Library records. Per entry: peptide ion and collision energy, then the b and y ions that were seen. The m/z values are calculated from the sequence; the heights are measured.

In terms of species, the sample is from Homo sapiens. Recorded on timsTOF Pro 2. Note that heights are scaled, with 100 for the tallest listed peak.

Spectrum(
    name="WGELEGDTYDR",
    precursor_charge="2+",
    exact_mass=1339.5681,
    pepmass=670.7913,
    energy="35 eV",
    data={
    486.235: (53, "b4"),
    554.257: (39, "y4"),
    669.284: (29, "y5"),
    672.299: (59, "b6"),
    726.305: (98, "y6"),
    855.348: (89, "y7"),
    968.432: (27, "y8"),
    1097.475: (57, "y9"),
    1154.496: (100, "y10"),
    1166.464: (27, "b10")
}
)

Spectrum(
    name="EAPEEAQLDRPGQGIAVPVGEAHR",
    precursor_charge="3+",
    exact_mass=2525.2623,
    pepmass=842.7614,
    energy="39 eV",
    data={
    383.204: (100, "y7^2+"),
    427.182: (61, "b4"),
    432.738: (78, "y8^2+"),
    556.225: (25, "b5"),
    569.279: (74, "y5"),
    618.796: (71, "b11^2+"),
    627.262: (46, "b6"),
    668.347: (47, "y6"),
    755.321: (61, "b7"),
    765.400: (92, "y7"),
    772.426: (60, "y15^2+"),
    829.940: (57, "y16^2+"),
    831.908: (49, "b16^2+"),
    864.469: (49, "y8"),
    868.405: (35, "b8"),
    881.442: (43, "b17^2+"),
    886.482: (55, "y17^2+"),
    935.506: (15, "y9"),
    950.511: (59, "y18^2+"),
    983.432: (57, "b9"),
    986.030: (51, "y19^2+"),
    1050.551: (25, "y20^2+"),
    1163.599: (38, "y22^2+")
}
)

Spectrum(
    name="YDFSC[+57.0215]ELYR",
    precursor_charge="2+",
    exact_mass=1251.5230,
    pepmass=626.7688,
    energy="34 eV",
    data={
    338.182: (56, "y2"),
    451.266: (100, "y3"),
    580.309: (31, "y4"),
    740.340: (73, "y5"),
    827.372: (89, "y6"),
    974.440: (20, "y7"),
    1089.467: (5, "y8")
}
)

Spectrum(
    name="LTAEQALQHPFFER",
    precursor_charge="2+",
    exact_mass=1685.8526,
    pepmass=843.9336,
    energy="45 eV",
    data={
    304.162: (100, "y2"),
    415.219: (74, "b4"),
    451.230: (66, "y3"),
    543.277: (50, "b5"),
    598.298: (43, "y4"),
    614.314: (37, "b6"),
    695.351: (47, "y5"),
    727.398: (40, "b7"),
    832.410: (56, "y6"),
    855.457: (12, "b8"),
    960.469: (38, "y7"),
    992.516: (30, "b9"),
    1073.553: (33, "y8"),
    1144.590: (38, "y9"),
    1272.648: (85, "y10")
}
)

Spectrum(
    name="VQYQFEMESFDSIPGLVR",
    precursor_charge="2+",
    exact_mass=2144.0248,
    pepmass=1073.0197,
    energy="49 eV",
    data={
    228.134: (38, "b2"),
    391.198: (100, "b3"),
    541.346: (87, "y5"),
    654.430: (24, "y6"),
    741.462: (37, "y7"),
    795.367: (37, "b6"),
    856.489: (49, "y8"),
    1003.557: (20, "y9"),
    1055.450: (76, "b8"),
    1090.589: (34, "y10"),
    1350.672: (30, "y12"),
    1479.715: (28, "y13")
}
)

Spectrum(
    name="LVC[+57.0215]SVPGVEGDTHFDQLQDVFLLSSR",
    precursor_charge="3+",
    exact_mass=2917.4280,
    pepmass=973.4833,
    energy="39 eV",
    data={
    373.190: (70, "b3"),
    460.222: (26, "b4"),
    559.291: (65, "b5"),
    575.351: (43, "y5"),
    722.420: (30, "y6"),
    812.433: (14, "b8"),
    821.488: (29, "y7"),
    852.939: (38, "y14^2+"),
    871.396: (36, "b16^2+"),
    903.463: (35, "y15^2+"),
    936.515: (18, "y8"),
    989.487: (58, "y17^2+"),
    1054.008: (56, "y18^2+"),
    1064.573: (35, "y9"),
    1132.053: (46, "y20^2+"),
    1172.549: (41, "b21^2+"),
    1177.658: (26, "y10"),
    1180.579: (100, "y21^2+"),
    1230.114: (24, "y22^2+"),
    1273.630: (24, "y23^2+"),
    1353.645: (19, "y24^2+")
}
)

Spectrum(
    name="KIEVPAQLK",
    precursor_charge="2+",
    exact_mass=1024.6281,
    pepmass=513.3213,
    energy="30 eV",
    data={
    260.197: (76, "y2"),
    371.229: (61, "b3"),
    470.297: (46, "b4"),
    556.345: (79, "y5"),
    638.387: (67, "b6"),
    655.414: (61, "y6"),
    766.446: (100, "b7"),
    784.456: (76, "y7"),
    879.530: (54, "b8"),
    897.540: (72, "y8")
}
)

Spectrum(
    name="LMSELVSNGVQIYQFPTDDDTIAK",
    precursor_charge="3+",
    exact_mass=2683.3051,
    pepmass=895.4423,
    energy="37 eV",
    data={
    432.282: (52, "y4"),
    461.206: (36, "b4"),
    488.235: (46, "y9^2+"),
    547.309: (44, "y5"),
    561.769: (68, "y10^2+"),
    574.291: (100, "b5"),
    662.336: (50, "y6"),
    673.359: (62, "b6"),
    707.330: (29, "y12^2+"),
    760.391: (48, "b7"),
    777.362: (32, "y7"),
    827.902: (44, "y14^2+"),
    878.410: (56, "y8"),
    931.455: (24, "b9"),
    962.968: (83, "y17^2+"),
    975.463: (64, "y9"),
    1006.484: (54, "y18^2+"),
    1030.524: (89, "b10"),
    1056.018: (45, "y19^2+"),
    1122.531: (41, "y10"),
    1158.582: (12, "b11"),
    1250.590: (26, "y11"),
    1271.666: (24, "b12"),
    1413.653: (49, "y12"),
    1434.730: (23, "b13"),
    1526.737: (32, "y13")
}
)

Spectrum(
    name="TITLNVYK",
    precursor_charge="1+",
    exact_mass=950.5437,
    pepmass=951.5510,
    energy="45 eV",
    data={
    215.139: (100, "b2"),
    409.245: (64, "y3"),
    543.314: (52, "b5"),
    636.372: (38, "y5"),
    642.382: (67, "b6")
}
)